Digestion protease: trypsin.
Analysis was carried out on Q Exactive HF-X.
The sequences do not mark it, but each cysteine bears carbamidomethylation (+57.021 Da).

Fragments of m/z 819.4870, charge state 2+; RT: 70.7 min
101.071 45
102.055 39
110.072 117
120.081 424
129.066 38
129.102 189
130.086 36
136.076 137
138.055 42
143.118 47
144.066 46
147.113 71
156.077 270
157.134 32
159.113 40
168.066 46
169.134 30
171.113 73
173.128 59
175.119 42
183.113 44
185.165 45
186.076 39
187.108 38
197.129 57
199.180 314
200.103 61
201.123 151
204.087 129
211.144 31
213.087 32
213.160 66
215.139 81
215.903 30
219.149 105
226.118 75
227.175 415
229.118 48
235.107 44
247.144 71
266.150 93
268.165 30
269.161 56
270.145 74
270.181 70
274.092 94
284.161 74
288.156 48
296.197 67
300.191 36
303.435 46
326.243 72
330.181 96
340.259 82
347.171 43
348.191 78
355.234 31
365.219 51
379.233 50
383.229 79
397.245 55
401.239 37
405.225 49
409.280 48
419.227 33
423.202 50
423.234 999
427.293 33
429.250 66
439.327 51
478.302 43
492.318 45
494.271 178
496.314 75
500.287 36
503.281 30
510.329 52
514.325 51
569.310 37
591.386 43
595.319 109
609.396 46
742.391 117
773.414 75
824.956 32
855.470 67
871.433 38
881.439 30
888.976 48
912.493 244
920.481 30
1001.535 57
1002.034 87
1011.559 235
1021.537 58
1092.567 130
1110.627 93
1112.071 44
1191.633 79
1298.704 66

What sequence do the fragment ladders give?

The precursor's neutral mass is 1636.959 Da, given m/z 819.4870 and charge 2+.

We read the y series from the C-terminus, starting from water plus a proton (19.018):
y1 156.077: +137.059 = H
y2 269.161: +113.084 = L/I
y4 423.234: +154.073 = a gap consistent with G + P
y5 494.271: +71.037 = A
y6 595.319: +101.048 = T
y7 742.391: +147.072 = F
y8 855.470: +113.079 = L/I
y9 912.493: +57.023 = G
y10 1011.559: +99.066 = V
y11 1110.627: +99.068 = V
y13 1298.704: +188.077 = a gap consistent with G + M, or S + T
MH+ exceeds the last y ion by 339.26, corresponding to a stretch of undetermined residues

Take a proton (1.007) as the start and read the b series from the N-terminus:
b2 227.175: +226.168 = perhaps L/I + L/I
b3 340.259: +113.084 = L/I
b4 427.293: +87.034 = S

Given the precursor mass, the b ion at 427.293 and the y ion at 1110.627 break bonds that are 101.05 apart: T

That gives [gap 226.168]LSTVVGLFTA[gap 154.073]LH; these steps do not settle the rest. L stands for leucine or isoleucine, which have the same mass.

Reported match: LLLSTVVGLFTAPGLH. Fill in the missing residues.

226.168 Da is LL, whose residues add up to 226.168.
154.073 Da is PG, whose residues add up to 154.074.
The whole peptide comes to 1636.955 Da, against 1636.959 measured.

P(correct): 99%
Annotation:
110.072  immonium H
120.081  immonium F
143.118  int GL-CO
156.077  y(1)
171.113  int GL
173.128  int LS-CO
183.113  int LS-H2O
199.180  a(2)
201.123  int LS
226.118  int APG
227.175  b(2)
268.165  int PGL
269.161  y(2)
270.145  int TAP
270.181  int VGL
288.156  int STV
300.191  int TVV
340.259  b(3)
401.239  int LSTV
405.225  y(4)-H2O
409.280  b(4)-H2O
419.227  int GLFT
423.234  y(4)
427.293  b(4)
494.271  y(5)
510.329  b(5)-H2O
595.319  y(6)
609.396  b(6)-H2O
742.391  y(7)
855.470  y(8)
912.493  y(9)
1011.559  y(10)
1110.627  y(11)
1298.704  y(13)